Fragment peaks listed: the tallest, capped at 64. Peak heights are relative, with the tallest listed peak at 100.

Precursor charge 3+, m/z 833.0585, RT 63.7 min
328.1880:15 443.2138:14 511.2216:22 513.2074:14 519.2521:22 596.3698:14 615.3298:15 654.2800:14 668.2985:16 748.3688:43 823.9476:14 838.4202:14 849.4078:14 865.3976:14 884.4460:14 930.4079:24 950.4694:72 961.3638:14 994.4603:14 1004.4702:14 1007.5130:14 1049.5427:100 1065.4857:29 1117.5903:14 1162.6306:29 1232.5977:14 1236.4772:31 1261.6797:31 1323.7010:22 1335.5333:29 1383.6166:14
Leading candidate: EMLAGC(+57.02)GAGTC(+57.02)QVIVTTPMEMLK
Chance of being right: 0.90
Mods: carbamidomethylation on C6 and carbamidomethylation on C11
Chemical formula: C103H177N27O34S5
Theoretical neutral mass: 2496.1555 Da
Bonds covered: 6 of 22
Taxon: Mus musculus
Matched peaks:
y6 748.3688
y7 849.4078
y8 950.4694
y9 1049.5427
y10 1162.6306
b12 1236.4772
y11 1261.6797
b13 1335.5333

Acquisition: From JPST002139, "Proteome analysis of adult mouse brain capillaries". The biological source of the sample is Mus musculus. Sample conditions: time: adult. Digestion protease: trypsin. Instrument used: TripleTOF 5600.